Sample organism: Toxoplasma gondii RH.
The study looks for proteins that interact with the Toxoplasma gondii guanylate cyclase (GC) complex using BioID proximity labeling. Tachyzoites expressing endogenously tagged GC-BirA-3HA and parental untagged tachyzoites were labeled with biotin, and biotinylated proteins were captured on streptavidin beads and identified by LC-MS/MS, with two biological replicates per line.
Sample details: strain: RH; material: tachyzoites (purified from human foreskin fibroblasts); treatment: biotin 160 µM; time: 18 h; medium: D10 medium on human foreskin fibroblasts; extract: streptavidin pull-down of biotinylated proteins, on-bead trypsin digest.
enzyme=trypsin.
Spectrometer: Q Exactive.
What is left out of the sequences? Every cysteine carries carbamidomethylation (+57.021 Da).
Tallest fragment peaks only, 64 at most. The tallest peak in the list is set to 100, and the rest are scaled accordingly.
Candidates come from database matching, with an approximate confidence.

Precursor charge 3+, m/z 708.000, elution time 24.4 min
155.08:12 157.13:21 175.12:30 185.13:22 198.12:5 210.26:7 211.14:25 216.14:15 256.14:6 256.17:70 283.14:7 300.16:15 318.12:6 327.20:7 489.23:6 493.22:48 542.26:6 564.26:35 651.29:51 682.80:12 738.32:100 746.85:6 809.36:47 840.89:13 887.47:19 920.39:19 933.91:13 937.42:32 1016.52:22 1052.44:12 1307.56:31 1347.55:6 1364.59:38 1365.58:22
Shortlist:
  AALADTSKGPGTDQASSAGTCR (prob. 99%)
Mods: only the fixed ones
Chemical formula: C83H140N28O35S
Calculated monoisotopic mass: 2120.9757 Da
Intensity explained: 85%
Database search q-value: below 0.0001
Stretches of unproven order: A1-L3, T6-S7, P10-T12, G19-C21
Annotated peaks: 155.08 (internal-GP) | 157.13 (internal-AL-CO) | 175.12 (y1) | 185.13 (internal-AL) | 198.12 (internal-SK-H2O) | 216.14 (internal-SK) | 256.17 (b3) | 300.16 (internal-LAD) | 318.12 (y2-NH3) | 327.20 (b4) | 493.22 (y4) | 564.26 (y5) | 651.29 (y6) | 682.80 (y14++) | 738.32 (y7) | 746.85 (y15++) | 809.36 (y8) | 840.89 (y17++) | 920.39 (y9-NH3) | 933.91 (y19++) | 937.42 (y9) | 1052.44 (y10) | 1307.56 (y13) | 1347.55 (y14-NH3) | 1364.59 (y14)